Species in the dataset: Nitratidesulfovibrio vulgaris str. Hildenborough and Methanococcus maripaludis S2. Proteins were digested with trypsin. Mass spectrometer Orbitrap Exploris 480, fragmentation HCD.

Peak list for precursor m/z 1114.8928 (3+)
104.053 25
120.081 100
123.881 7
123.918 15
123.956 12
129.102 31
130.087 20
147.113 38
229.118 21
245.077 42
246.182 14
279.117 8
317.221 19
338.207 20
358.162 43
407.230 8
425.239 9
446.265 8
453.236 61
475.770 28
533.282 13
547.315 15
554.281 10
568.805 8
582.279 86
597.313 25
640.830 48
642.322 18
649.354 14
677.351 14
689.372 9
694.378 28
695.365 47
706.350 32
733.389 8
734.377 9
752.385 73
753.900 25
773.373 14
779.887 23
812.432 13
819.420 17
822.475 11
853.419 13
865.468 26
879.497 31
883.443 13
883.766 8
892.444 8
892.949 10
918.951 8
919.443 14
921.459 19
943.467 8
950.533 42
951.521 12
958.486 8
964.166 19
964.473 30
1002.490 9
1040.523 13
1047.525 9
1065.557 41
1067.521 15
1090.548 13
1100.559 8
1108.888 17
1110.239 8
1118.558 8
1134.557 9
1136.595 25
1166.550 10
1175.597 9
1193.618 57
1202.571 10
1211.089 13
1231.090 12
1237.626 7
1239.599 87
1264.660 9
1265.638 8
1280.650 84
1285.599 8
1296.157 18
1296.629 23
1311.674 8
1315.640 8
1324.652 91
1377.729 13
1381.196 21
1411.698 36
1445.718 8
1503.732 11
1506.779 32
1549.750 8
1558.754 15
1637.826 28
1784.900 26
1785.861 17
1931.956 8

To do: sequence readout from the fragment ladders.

With m/z 1114.8928 and charge 3+, the precursor has a neutral mass of 3341.657 Da.

y series, read from the C-terminus, starting from water plus a proton (19.018):
y1 147.113: +128.095 = K
y2 246.182: +99.069 = V
y3 317.221: +71.039 = A
y4 446.265: +129.044 = E
y5 547.315: +101.050 = T
y6 694.378: +147.063 = F
y7 822.475: +128.097 = K
y8 879.497: +57.022 = G
y9 950.533: +71.036 = A
y10 1065.557: +115.024 = D
y11 1136.595: +71.038 = A
y12 1193.618: +57.023 = G
y13 1280.650: +87.032 = S
y14 1411.698: +131.048 = M
y15 1558.754: +147.056 = F
End of the y ladder to MH+: 1783.91 = unidentified residues

The b series goes from the N-terminus, and its starting value is a proton (1.007):
b ion 338.207: +337.200 = unidentified residues
b ion 453.236: +115.029 = D
b ion 582.279: +129.043 = E
b ion 695.365: +113.086 = L/I
b ion 752.385: +57.020 = G
b ion 865.468: +113.083 = L/I
b ion 1264.660: +399.192 = unidentified residues
b ion 1377.729: +113.069 = L/I
b ion 1506.779: +129.050 = E
b ion 1637.826: +131.047 = M
b ion 1784.900: +147.074 = F
b ion 1931.956: +147.056 = F

Partial sequence: <gap 337.200>DELGL<gap 399.192>LEMFFMSGADAGKFTEAVK. Each L may be isoleucine.

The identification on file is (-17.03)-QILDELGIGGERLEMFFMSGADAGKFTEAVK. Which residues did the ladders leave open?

The gap of 337.200 is (-17.03)-QIL, calculated 337.200.
The gap of 399.192 is GGER, calculated 399.187.
Total: 3341.631 Da calculated, 3341.657 Da from the precursor.

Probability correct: 99%
Peak assignments: y1 = 147.113, y2 = 246.182, y3 = 317.221, y4 = 446.265, y5 = 547.315, y6 = 694.378, y7 = 822.475, y8 = 879.497, y9 = 950.533, y9^2+ = 475.770, y10 = 1065.557, y10^2+ = 533.282, y11 = 1136.595, y11^2+ = 568.805, y12 = 1193.618, y12^2+ = 597.313, y13 = 1280.650, y13^2+ = 640.830, y14 = 1411.698, y14^2+ = 706.350, y15 = 1558.754, y15^2+ = 779.887, y16^2+ = 853.419, y17^2+ = 918.951, y22^2+ = 1211.089, y23^2+ = 1239.599, y24^2+ = 1296.157, y25^2+ = 1324.652, y26^2+ = 1381.196, y27^2+ = 1445.718, y28^3+ = 1002.490, b3 = 338.207, b4 = 453.236, b5 = 582.279, b6 = 695.365, b7 = 752.385, b8 = 865.468, b12 = 1264.660, b13 = 1377.729, b13^2+ = 689.372, b14 = 1506.779, b14^2+ = 753.900, b15 = 1637.826, b15^2+ = 819.420, b16 = 1784.900, b16^2+ = 892.949, b17 = 1931.956, y1-18 = 129.102, y1-17 = 130.087, y12-18 = 1175.597, y22-17^2+ = 1202.571, y23-17^2+ = 1231.090, y25-18^2+ = 1315.640, b6-18 = 677.351, b7-18 = 734.377, b11-18 = 1090.548, a4 = 425.239, a5 = 554.281, prec-18^3+ = 1108.888, internal-LD = 229.118, internal-DE = 245.077, internal-MF = 279.117, internal-LDE = 358.162, immonium M = 104.053, immonium F = 120.081